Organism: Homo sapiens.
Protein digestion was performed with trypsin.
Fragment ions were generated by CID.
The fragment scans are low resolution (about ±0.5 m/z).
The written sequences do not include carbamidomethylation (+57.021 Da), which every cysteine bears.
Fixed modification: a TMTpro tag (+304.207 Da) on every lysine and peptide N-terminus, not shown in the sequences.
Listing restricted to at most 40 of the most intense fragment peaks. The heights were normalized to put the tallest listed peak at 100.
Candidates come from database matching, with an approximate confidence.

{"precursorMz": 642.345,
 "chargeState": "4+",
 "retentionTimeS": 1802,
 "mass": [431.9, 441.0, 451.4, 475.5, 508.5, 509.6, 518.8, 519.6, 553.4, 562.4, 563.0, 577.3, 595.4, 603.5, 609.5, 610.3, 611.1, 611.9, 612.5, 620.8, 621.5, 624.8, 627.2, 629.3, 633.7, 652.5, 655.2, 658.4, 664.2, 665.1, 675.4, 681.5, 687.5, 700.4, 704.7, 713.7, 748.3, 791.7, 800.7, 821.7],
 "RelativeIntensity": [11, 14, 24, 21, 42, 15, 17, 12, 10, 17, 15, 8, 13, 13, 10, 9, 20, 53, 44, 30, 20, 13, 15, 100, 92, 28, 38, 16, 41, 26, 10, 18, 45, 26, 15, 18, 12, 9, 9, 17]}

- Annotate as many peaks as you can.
  y(1)+ +K = 451.4, y(2)+ +G = 508.5, y(3)+ +S = 595.4, y(4)+ +G = 652.5, y(12)++ = 713.7, y(14)++ +SS = 800.7, b(14)++ = 821.7, y(10)++ or b(10)++ = 620.8, y(11)++ or b(11)++ = 664.2, y(2)+ M+1 = 509.6

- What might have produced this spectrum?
  1. SVSSQSSSSVSSQVTTAGSGK - firm, 99%